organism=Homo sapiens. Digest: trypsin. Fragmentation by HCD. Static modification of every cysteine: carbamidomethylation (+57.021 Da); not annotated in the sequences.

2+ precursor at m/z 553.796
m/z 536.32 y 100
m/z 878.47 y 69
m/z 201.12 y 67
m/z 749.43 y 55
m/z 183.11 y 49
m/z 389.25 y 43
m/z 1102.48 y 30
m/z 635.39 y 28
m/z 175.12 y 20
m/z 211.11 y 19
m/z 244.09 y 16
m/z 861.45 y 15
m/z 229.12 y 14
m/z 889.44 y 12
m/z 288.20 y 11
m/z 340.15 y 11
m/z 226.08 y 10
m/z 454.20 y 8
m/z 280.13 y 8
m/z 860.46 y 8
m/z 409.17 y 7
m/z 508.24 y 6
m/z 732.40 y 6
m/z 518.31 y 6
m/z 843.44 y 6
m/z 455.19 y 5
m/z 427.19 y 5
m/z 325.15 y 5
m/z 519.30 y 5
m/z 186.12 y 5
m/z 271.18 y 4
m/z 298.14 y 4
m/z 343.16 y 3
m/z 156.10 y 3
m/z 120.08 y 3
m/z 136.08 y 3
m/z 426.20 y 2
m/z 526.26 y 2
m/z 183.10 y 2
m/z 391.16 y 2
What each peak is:
y1 175.12
y2 288.20
y3 389.25
y4 536.32
y5 635.39
y6 749.43
y7 878.47
b2 229.12
y2-NH3 271.18
y4-H2O 518.31
y4-NH3 519.30
y6-NH3 732.40
y7-H2O 860.46
y7-NH3 861.45
b2-H2O 211.11
b3-H2O 340.15
b4-H2O 454.20
a2 201.12
internal-EN-H2O 226.08
internal-EN 244.09
internal-VEN-H2O 325.15
internal-VEN 343.16
immonium F 120.08
Candidate sequences:
1. EVENVFTIR (0.99)
Modifications: none
Calculated monoisotopic mass: 1105.5768 Da
Bonds covered: 7 of 8
Protein match: Apoptosis-inducing factor 3 (AIFM3, Q96NN9)
Observed mass: 1105.577 Da
Order taken from the database: E1-V2